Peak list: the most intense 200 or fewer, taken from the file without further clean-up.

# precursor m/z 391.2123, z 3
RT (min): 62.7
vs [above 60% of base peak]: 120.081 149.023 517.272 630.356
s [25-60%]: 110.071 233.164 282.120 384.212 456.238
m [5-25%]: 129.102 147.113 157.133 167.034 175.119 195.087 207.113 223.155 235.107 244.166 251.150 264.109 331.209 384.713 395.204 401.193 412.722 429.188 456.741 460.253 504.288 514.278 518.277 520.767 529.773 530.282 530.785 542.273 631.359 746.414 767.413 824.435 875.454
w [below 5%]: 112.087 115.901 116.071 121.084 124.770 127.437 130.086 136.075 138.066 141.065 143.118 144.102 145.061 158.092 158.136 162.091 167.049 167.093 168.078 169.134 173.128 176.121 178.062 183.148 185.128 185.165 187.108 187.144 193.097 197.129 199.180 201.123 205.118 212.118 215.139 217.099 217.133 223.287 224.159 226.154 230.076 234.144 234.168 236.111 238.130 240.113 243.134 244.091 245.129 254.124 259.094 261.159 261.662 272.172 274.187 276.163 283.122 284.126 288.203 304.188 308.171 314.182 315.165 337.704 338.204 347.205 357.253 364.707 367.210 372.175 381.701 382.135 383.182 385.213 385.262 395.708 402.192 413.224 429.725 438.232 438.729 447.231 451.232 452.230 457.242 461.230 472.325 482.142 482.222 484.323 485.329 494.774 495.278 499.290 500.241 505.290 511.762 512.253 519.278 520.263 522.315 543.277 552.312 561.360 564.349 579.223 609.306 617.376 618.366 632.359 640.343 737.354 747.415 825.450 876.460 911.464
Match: LFSGHIGEGVR (high, 99%)
Modified residues: none; Chemical formula: C52H82N16O15; Backbone bonds with an ion: 10 of 10; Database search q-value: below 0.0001; Source protein: Deoxyribose-phosphate aldolase (deoC, A0ABV1DFT5); Position in protein: 170-180; Residues whose order the peaks leave open: none
Peak identities:
175.119 → y1
274.187 → y2
331.209 → y3
460.253 → y4
517.272 → y5
630.356 → y6
767.413 → y7
384.212 → y7^2
824.435 → y8
412.722 → y8^2
911.464 → y9
456.238 → y9^2
529.773 → y10^2
261.159 → b2
542.273 → b5
158.092 → y1-17
314.182 → y3-17
500.241 → y5-17
447.231 → y9-18^2
520.767 → y10-18^2
233.164 → a2
514.278 → a5
145.061 → internal SG
167.093 → internal GH-28
195.087 → internal GH
207.113 → internal FS-28
217.099 → internal FS-18
223.155 → internal HI-28
235.107 → internal FS
244.091 → internal GEG
251.150 → internal HI
264.109 → internal SGH-18
282.120 → internal SGH
308.171 → internal GHI
395.204 → internal SGHI
429.188 → internal FSGH
110.071 → H immonium
112.087 → R-17 immonium
120.081 → F immonium
121.084 → F immonium M+1
176.121 → y1 M+1
224.159 → internal HI-28 M+1
234.168 → a2 M+1
283.122 → internal SGH M+1
284.126 → internal SGH M+2
384.713 → y7^2 M+1
385.213 → y7^2 M+2
413.224 → y8^2 M+1
456.741 → y9^2 M+1
457.242 → y9^2 M+2
518.277 → y5 M+1
519.278 → y5 M+2
543.277 → b5 M+1
631.359 → y6 M+1
632.359 → y6 M+2
Likely interfering peptide: IALEELSNKR/3 at m/z 391.56, with b2 185.128, y4 504.288, y5 617.376, y6 746.414, y7 875.454

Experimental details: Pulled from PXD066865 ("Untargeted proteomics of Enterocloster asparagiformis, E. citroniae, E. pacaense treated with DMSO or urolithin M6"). Conditions of this sample: material: cell lysate; treatment: vehicle (DMSO); time: 4 h. enzyme=trypsin. Analysis was carried out on Orbitrap Fusion.